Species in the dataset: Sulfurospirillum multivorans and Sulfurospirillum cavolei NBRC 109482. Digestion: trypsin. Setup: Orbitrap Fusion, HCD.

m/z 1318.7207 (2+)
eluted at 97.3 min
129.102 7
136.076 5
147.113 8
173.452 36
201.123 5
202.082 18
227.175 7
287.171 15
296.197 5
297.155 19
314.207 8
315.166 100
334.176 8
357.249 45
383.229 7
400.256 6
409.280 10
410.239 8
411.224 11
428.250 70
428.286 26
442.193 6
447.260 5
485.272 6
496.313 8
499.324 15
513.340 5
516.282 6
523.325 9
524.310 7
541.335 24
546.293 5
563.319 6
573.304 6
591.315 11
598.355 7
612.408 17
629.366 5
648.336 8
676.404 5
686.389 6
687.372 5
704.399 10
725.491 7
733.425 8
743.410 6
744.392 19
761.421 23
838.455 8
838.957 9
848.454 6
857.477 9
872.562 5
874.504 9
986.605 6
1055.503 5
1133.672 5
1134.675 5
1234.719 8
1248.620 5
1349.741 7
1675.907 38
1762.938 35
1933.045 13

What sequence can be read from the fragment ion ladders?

In neutral form, the 2+ precursor at m/z 1318.7207 has a mass of 2635.427 Da.

y series, read from the C-terminus, starting from water plus a proton (19.018):
y1 147.113: +128.095 = K
y3 357.249: +210.136 = possibly L/I + P (order not shown)
y4 428.286: +71.037 = A
y5 499.324: +71.038 = A
y6 612.408: +113.084 = L/I
y7 725.491: +113.083 = L/I
y8 872.562: +147.071 = F
y9 986.605: +114.043 = N
y10 1133.672: +147.067 = F
y11 1234.719: +101.047 = T
y12 1349.741: +115.022 = D
y? 1675.907: +326.166 = an unread stretch
y? 1762.938: +87.031 = S
y? 1933.045: +170.107 = possibly A + V, or G + L/I (order not shown)
Step from the last y ion to MH+: 703.39 = an unread stretch

In the b series, reading runs from the N-terminus and begins at a proton (1.007):
b2 202.082: +201.075 = possibly N + S (order not shown)
b3 315.166: +113.084 = L/I
b4 428.250: +113.084 = L/I
b5 541.335: +113.085 = L/I
b6 704.399: +163.064 = Y
b7 761.421: +57.022 = G
b8 874.504: +113.083 = L/I

That gives [201.075]LLLYGLS[326.166]DTFNFLLAA[210.136]K; these steps do not settle the rest. I and L are not distinguished.

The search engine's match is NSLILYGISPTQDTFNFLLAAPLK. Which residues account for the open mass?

201.075 = NS (calculated 201.075)
326.166 = PTQ (calculated 326.159)
210.136 = PL (calculated 210.137)
Whole peptide: calculated 2635.426 Da, measured 2635.427.

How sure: near certain, 99%
Fragment assignments: 147.113 is y1+, 357.249 is y3+, 428.286 is y4+, 499.324 is y5+, 612.408 is y6+, 725.491 is y7+, 872.562 is y8+, 986.605 is y9+, 1133.672 is y10+, 1234.719 is y11+, 1349.741 is y12+, 1675.907 is y15+, 838.455 is y15++, 1762.938 is y16+, 1933.045 is y18+, 202.082 is b2+, 315.166 is b3+, 428.250 is b4+, 541.335 is b5+, 704.399 is b6+, 761.421 is b7+, 874.504 is b8+, 129.102 is y1-H2O+, 297.155 is b3-H2O+, 410.239 is b4-H2O+, 411.224 is b4-NH3+, 523.325 is b5-H2O+, 524.310 is b5-NH3+, 686.389 is b6-H2O+, 687.372 is b6-NH3+, 743.410 is b7-H2O+, 744.392 is b7-NH3+, 857.477 is b8-NH3+, 287.171 is a3+, 400.256 is a4+, 513.340 is a5+, 676.404 is a6+, 733.425 is a7+, 201.123 is int. SL, 227.175 is int. LI, 296.197 is int. SLI-H2O, 314.207 is int. SLI, 334.176 is int. LYG, 442.193 is int. PTQD, 447.260 is int. ILYG, 136.076 is imm. Y, 838.957 is y15++ 13C, 1134.675 is y10+ 13C